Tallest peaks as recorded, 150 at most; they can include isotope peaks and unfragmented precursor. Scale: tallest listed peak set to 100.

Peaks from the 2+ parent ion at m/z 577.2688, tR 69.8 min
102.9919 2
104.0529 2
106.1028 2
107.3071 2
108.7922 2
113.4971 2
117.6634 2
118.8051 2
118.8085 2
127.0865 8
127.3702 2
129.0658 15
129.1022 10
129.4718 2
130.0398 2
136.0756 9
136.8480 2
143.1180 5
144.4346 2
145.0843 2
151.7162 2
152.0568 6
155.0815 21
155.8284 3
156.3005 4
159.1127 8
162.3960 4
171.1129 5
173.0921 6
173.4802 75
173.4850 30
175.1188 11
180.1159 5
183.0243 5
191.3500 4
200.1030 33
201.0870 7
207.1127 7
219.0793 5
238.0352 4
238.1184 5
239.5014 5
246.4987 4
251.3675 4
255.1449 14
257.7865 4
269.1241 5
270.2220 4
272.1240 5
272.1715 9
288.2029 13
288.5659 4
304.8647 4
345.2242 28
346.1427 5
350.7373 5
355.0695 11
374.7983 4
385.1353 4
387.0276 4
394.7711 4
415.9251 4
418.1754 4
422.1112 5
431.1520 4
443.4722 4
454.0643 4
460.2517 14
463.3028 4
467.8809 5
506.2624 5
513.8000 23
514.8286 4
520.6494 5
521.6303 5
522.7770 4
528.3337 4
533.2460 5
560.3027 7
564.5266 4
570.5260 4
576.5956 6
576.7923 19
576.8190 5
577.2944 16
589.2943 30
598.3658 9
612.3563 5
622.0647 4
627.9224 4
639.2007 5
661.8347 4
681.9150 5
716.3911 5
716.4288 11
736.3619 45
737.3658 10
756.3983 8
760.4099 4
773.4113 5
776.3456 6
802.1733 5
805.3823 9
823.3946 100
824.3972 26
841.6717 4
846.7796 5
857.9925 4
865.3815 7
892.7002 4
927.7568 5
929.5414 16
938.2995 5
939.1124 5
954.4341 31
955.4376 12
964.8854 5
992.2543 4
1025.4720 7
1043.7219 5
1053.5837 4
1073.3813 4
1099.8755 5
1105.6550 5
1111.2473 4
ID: AGAMSFEDGLR, 0.99
Modified residues: none
Calculated mass: 1152.5234 Da
Intensity explained: 36%
Cleavages seen: 9 of 10
Cleavage: one end was not made by the enzyme
Residues the ladder does not order: A1-G2
Peak assignments: 823.3946 = y_7+, 736.3619 = y_6+, 200.1030 = b_3+, 954.4341 = y_8+, 589.2943 = y_5+, 345.2242 = y_3+, 824.3972 = y_7+ iso1, 129.0658 = b_2+, 460.2517 = y_4+, 288.2029 = y_2+, 955.4376 = y_8+ iso1, 175.1188 = y_1+, 737.3658 = y_6+ iso1, 805.3823 = y_7-H2O+, 1025.4720 = y_9+, 418.1754 = b_5+, 104.0529 = Imm-M

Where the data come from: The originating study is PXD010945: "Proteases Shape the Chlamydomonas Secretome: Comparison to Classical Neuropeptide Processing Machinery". Sample: Chlamydomonas reinhardtii. Experimental condition: material: soluble secretome of mating gametes; extract: SDS-PAGE gel slice, tryptic digest. Digestion was done with trypsin. Mass spectrometer Orbitrap Fusion, fragmentation HCD.